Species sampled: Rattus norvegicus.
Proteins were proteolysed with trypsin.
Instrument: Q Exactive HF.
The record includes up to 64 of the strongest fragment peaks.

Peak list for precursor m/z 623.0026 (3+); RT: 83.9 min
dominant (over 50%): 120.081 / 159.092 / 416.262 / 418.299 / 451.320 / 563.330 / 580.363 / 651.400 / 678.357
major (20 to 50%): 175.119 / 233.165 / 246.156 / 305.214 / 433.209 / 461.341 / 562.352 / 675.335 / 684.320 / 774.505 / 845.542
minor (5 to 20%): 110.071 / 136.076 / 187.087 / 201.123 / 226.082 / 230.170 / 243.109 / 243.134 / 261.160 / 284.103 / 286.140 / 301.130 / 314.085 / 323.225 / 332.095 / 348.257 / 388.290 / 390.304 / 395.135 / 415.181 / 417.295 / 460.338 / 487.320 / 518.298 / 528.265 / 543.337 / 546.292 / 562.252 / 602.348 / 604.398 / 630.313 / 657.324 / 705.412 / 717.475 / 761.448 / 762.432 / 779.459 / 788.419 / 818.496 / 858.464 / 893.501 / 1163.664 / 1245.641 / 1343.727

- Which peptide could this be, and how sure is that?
  FLGDIEIWNQAEK(tmtpro) (high)

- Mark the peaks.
  451.320 y1, 120.081 immonium F, 580.363 y2, 651.400 y3, 159.092 immonium W, 233.165 a2, 562.352 y2-H2O, 305.214 cleaved tag, 675.335 b6, 433.209 b4, 286.140 int(LGD), 261.160 b2, 415.181 int(GDIE), 762.432 y4-NH3, 788.419 b7, 301.130 int(WN), 243.134 int(IE), 779.459 y4, 893.501 y5, 243.109 int(NQ), 761.448 y4-H2O, 518.298 a5, 546.292 b5, 657.324 b6-H2O